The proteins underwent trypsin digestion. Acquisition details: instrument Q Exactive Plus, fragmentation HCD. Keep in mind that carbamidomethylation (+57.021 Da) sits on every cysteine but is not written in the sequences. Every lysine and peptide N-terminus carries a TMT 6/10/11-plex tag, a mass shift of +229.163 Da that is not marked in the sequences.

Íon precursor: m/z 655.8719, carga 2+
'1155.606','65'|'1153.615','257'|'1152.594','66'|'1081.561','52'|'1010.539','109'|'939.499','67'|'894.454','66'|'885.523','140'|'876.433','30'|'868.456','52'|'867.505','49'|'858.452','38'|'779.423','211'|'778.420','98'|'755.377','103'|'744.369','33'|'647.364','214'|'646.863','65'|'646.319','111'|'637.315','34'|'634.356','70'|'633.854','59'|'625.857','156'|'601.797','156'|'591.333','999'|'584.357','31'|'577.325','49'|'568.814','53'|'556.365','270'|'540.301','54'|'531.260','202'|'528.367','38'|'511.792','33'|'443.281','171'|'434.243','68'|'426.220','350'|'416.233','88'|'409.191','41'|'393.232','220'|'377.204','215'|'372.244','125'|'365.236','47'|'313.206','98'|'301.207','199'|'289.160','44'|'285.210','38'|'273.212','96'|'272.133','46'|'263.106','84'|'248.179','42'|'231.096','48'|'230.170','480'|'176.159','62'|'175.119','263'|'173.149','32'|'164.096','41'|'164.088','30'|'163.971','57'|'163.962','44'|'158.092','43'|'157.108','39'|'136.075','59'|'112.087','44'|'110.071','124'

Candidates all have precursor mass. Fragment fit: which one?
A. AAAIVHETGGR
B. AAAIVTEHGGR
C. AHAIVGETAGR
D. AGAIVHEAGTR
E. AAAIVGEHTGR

B
Totals of matched b and y ions: 13 for A, 15 for B, 5 for C, 4 for D and 11 for E.

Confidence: 99%
Fragment assignments: y1+ 175.12; y3+ 289.16; y4+ 426.22; y7+ 755.38; y8+ 868.46; y9+ 939.50; y10+ 1010.54; b1+ 301.21; b2+ 372.24; b3+ 443.28; b4+ 556.37; b7+ 885.52; b8++ 511.79; b9++ 540.30; b10++ 568.81; y1-H2O+ 157.11; y1-NH3+ 158.09; y3-NH3+ 272.13; y4-NH3+ 409.19; b7-H2O+ 867.51; a1+ 273.21; a4+ 528.37; p-H2O++ 646.86; p-NH3++ 647.36; H immonium 110.07; R-NH3 immonium 112.09; tag ion 230.17